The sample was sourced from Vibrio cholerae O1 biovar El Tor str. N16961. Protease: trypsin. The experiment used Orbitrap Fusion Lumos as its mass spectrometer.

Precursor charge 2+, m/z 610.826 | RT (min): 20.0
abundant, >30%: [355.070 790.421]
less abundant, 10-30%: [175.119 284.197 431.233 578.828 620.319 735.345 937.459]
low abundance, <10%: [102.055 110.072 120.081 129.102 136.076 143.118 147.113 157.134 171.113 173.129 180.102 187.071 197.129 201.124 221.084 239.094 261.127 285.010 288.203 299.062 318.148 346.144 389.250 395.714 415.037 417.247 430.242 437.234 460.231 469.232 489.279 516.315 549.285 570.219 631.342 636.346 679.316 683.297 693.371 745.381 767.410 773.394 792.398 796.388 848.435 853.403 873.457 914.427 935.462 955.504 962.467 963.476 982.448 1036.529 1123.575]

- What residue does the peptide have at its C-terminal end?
  R (arginine).

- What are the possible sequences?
  LGIM(ox)PGFGGTVR (confidence 0.99)

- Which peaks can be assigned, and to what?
    120.081 imm(F)
  143.118 a2
  171.113 b2
  173.129 TV-CO internal
  175.119 y1
  201.124 TV internal
  261.127 IM(ox) internal
  284.197 b3
  318.148 GIM(ox) internal
  395.714 y8^2
  431.233 b4
  437.234 y9-CH4SO^2
  460.231 y9-H2O^2
  469.232 y9^2
  489.279 y5
  578.828 precursor-CH4SO^2
  636.346 y6
  693.371 y7
  773.394 y8-NH3
  790.421 y8
  873.457 y9-CH4SO
  937.459 y9
Further peaks fit a co-eluting peptide: ALGGHENLTSIDAC(cam)ITR/3 at m/z 609.97, with y3 389.250, y4 549.285, y5 620.319, b7 679.316, y6 735.345, b8 792.398, y7 848.435, y8 935.462